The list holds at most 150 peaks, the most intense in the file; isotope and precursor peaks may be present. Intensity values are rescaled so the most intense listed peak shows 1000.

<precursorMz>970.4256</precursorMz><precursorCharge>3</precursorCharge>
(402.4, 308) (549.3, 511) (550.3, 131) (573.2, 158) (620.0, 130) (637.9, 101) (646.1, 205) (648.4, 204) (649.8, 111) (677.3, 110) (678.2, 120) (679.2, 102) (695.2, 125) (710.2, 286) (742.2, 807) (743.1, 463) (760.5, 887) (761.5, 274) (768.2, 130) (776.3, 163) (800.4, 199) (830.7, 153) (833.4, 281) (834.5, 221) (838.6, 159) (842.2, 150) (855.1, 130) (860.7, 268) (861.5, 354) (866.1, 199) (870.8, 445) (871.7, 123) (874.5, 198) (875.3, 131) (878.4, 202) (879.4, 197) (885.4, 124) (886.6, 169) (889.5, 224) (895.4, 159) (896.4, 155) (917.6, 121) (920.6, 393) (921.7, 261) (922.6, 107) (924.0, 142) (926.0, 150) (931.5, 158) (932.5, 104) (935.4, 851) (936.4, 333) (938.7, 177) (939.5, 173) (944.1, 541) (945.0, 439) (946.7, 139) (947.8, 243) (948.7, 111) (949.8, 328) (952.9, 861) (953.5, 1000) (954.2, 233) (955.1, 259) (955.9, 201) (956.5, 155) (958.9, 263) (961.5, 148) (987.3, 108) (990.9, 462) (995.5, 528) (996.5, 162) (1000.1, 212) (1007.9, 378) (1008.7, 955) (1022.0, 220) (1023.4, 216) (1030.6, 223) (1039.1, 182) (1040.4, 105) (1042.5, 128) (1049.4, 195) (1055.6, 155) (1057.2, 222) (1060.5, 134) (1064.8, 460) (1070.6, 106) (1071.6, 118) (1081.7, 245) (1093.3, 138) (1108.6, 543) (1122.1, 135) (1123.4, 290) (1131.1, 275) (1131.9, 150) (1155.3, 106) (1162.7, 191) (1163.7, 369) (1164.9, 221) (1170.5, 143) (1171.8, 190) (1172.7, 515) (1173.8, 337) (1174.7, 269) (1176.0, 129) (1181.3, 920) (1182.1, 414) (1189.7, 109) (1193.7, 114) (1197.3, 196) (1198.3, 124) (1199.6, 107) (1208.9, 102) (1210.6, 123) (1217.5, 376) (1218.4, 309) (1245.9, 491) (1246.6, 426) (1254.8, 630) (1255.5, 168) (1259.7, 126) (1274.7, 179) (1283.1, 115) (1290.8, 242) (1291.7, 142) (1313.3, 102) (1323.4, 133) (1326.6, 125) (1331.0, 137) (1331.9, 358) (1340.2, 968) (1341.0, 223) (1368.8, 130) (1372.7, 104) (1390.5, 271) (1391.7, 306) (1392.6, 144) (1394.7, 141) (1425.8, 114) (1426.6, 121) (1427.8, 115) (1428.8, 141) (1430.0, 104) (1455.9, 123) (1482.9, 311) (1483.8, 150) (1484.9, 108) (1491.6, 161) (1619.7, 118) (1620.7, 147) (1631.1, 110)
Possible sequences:
1. C[Carbamidomethyl]DNSSMSLQM[Oxidation]GYTQGANQSGQVFGLGR, probability 98%
Chemical formula: C117H185N37O44S3; Precursor error: +0.4 ppm; Explained intensity: 28%; Protein's organism: Homo sapiens; Observed mass: 2908.255 Da
What each peak is:
mz,ion
402.4,y4
549.3,y5
648.4,y6
776.3,y7
833.4,y8
920.6,y9
1162.7,y11
1290.8,y13
646.1,y13++
760.5,y15++
842.2,y16++
870.8,y17++
944.1,y18++
1007.9,y19++
1064.8,y20++
1217.5,y23++
695.2,b6
895.4,b8
1023.4,b9
1170.5,b10
1390.5,b12
1491.6,b13
1619.7,b14
874.5,b16++
931.5,b17++
995.5,b18++
1039.1,b19++
1181.3,b22++
1254.8,b23++
1283.1,b24++
550.3,y5 iso1
921.7,y9 iso1
1291.7,y13 iso1
1620.7,b14 iso1

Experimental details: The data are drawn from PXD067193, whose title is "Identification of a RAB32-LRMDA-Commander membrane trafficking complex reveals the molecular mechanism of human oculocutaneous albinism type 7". The origin of the sample is Homo sapiens. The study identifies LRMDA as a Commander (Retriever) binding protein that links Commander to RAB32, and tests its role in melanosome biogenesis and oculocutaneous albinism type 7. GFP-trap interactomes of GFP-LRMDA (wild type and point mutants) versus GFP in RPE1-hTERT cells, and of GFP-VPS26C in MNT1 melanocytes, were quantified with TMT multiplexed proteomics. Experimental condition: material: GFP-trap pulldown from cultured cells; treatment: GFP-trap pull-down; method: TMT 10plex, high-pH fractionated, SPS-MS3, Proteome Discoverer result file. Protein cleavage by trypsin. Fragmentation mode: CID. Fragment masses are of low resolution, good to about 0.5 m/z.